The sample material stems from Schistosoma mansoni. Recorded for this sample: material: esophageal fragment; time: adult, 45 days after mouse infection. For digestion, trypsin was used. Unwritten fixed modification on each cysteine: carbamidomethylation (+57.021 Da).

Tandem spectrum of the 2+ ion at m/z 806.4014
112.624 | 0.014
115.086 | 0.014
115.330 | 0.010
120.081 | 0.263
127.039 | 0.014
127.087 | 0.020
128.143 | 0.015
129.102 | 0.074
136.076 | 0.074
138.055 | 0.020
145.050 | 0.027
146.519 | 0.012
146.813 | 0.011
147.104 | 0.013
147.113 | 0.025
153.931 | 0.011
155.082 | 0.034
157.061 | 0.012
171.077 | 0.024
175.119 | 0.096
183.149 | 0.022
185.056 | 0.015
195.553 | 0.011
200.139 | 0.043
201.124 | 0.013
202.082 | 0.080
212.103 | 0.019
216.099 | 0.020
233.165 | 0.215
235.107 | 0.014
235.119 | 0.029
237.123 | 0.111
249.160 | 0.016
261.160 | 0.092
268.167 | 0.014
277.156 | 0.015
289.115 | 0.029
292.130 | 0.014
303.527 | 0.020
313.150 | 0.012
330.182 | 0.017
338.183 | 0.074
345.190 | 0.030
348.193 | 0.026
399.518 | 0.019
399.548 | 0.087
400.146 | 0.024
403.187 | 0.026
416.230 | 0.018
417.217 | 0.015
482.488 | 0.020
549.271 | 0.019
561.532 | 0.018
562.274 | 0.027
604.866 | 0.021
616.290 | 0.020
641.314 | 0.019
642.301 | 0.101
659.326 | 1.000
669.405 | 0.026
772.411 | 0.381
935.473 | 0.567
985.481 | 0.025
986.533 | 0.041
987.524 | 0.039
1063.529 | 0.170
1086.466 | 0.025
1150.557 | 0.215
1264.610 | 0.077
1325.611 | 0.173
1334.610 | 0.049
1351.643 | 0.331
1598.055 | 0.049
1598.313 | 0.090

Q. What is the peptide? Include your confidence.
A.
- LFSNSQYLPSHYR (confidence 0.99)

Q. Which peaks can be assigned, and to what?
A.
120.081,immonium F
136.076,immonium Y
175.119,y1
202.082,int SN
216.099,int SQ
233.165,a2
235.107,int FS
249.160,int YL-CO
261.160,b2
277.156,int YL
289.115,int SNS
292.130,int QY
330.182,b3-H2O
338.183,y2
348.193,b3
549.271,b5
562.274,y4
641.314,y5-H2O
642.301,y5-NH3
659.326,y5
772.411,y6
935.473,y7
1063.529,y8
1150.557,y9
1264.610,y10
1334.610,y11-NH3
1351.643,y11